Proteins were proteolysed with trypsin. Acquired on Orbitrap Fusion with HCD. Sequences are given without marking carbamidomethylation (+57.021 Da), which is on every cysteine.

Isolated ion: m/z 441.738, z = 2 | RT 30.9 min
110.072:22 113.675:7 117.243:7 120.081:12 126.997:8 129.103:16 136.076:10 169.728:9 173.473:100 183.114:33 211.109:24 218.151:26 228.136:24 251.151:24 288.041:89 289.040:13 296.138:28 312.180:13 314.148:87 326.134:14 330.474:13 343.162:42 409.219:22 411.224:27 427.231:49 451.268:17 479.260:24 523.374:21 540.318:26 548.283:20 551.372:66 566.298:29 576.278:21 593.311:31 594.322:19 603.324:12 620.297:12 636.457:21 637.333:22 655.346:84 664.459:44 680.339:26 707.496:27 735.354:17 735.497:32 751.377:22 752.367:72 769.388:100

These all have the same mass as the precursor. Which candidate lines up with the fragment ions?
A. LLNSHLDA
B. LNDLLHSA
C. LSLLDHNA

B; LNDLLHSA.

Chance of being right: 0.99
Peak assignments: 769.388 y7, 314.148 y3, 655.346 y6, 752.367 y7-17, 427.231 y4, 343.162 b3, 296.138 y3-18, 540.318 y5, 228.136 b2, 251.151 LH internal, 211.109 b2-17, 751.377 y7-18, 409.219 y4-18, 110.072 imm(H), 637.333 y6-18, 451.268 LLHS internal, 326.134 b3-17